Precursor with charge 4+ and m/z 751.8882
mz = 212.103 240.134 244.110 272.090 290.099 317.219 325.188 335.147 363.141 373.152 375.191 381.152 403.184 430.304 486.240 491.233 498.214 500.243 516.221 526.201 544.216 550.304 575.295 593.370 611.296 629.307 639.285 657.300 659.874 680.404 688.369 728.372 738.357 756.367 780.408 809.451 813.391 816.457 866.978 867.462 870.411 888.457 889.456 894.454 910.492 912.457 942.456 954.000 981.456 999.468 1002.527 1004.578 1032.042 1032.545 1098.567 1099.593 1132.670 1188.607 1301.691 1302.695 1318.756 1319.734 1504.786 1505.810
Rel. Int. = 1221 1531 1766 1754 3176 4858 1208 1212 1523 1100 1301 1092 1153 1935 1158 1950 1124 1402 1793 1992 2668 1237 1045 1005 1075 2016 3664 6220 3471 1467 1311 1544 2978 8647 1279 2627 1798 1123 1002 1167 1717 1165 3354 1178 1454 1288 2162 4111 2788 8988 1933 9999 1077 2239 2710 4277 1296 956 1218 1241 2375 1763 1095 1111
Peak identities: 317.219 y3 +IGK, 430.304 y4 +I, 593.370 y5 +Y, 680.404 y6 +S, 1004.578 y9 +PNI, 1132.670 y10 +K, 1318.756 y12 +GE, 659.874 y12(2+), 1504.786 y13 +W, 809.451 y14(2+) +L, 866.978 y15(2+) +D, 910.492 y16(2+) +S, 954.000 y17(2+) +S, 1032.042 y19(2+) +GV, 688.369 y19(3+), 381.152 b4, 544.216 b5 +Y, 657.300 b6 +L, 756.367 b7 +V, 942.456 b8 +W, 999.468 b9 +G, 500.243 b9(2+), 1301.691 y12-NH3, 363.141 b4-H2O, 526.201 b5-H2O, 639.285 b6-H2O, 738.357 b7-H2O, 981.456 b9-H2O, 491.233 b9-H2O(2+), 516.221 a5, 629.307 a6, 728.372 a7, 212.103 internal-PN, 244.110 internal-WG, 272.090 internal-SSD-H2O, 290.099 internal-SSD, 325.188 internal-PNI, 373.152 internal-WGE, 403.184 internal-SSDL, 1032.545 y19(2+) isotope, 1302.695 y12-NH3 isotope
ID: EGGHYLVWGVSSDLWGEKPNISYIIGK
Probability correct: 99%
Close rivals: nothing close
PTMs: none | Formula: C140H206N34O40 | Calculated mass: 3003.5131 Da | Matched intensity: 74% | Cleavages seen: 18 of 26 | Observed mass: 3003.524 Da

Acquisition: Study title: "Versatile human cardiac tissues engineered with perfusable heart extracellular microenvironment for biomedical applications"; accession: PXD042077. The sample was prepared from Sus scrofa domesticus. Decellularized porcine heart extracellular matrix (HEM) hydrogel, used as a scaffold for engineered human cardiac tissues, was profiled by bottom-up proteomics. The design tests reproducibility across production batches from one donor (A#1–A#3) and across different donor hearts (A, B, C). Porcine hearts decellularized and processed to ECM hydrogel; bottom-up proteomics digestion; LC-MS/MS on Q Exactive HF. The sample: material: decellularized heart extracellular matrix hydrogel. The peptides come from proteins digested with trypsin. Fragment spectra were generated by HCD and measured on Q Exactive HF.